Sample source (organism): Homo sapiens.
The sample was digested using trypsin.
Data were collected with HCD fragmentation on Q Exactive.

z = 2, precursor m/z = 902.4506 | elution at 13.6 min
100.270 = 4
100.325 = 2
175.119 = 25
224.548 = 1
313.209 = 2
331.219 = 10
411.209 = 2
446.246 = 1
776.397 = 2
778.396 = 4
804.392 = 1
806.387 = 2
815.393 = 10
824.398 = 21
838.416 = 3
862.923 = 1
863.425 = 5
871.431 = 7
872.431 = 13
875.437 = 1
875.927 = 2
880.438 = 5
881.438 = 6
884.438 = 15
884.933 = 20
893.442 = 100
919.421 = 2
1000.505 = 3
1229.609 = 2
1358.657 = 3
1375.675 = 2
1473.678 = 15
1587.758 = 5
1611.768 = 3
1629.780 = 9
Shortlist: {"RLQSIGTENTEEN[Deamidated]RR": "90%"}
Mods: deamidation on N13
Chemical formula: C71H122N26O29
Theoretical neutral mass: 1802.8871 Da
Mass error: -0.3 ppm
Intensity explained: 67%
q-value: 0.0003
Taxon: Homo sapiens
Observed mass: 1802.887 Da
Order not fixed by the main ion series: L2-E8, N9-E11
Assigned peaks:
  175.119 y1
  313.209 y2-H2O
  331.219 y2
  446.246 y3
  806.387 b14-H2O++
  815.393 b14++
  824.398 y14++
  893.442 precursor-H2O++
  919.421 y7
  1229.609 b11
  1358.657 b12
  1473.678 b13
  1611.768 b14-H2O
  1629.780 b14